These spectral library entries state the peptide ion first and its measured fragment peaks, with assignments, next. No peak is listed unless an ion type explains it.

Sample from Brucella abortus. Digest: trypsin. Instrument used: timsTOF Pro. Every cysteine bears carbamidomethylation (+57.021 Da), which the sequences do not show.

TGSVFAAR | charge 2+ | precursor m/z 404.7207
- 228.097 / 4 = b3-18
- 246.110 / 14 = b3
- 447.237 / 5 = y4-17
- 464.261 / 100 = y4
- 546.302 / 3 = y5-17
- 563.339 / 6 = y5
- 634.312 / 5 = b7
- 650.364 / 8 = y6
- 707.384 / 17 = y7
How sure: confident

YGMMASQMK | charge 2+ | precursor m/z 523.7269
- 238.118 / 6 = y4-18(2+)
- 278.151 / 16 = y2
- 352.128 / 5 = b3
- 406.212 / 14 = y3
- 493.242 / 35 = y4
- 564.283 / 42 = y5
- 695.321 / 100 = y6
- 826.357 / 31 = y7
- 883.386 / 75 = y8
How sure: confident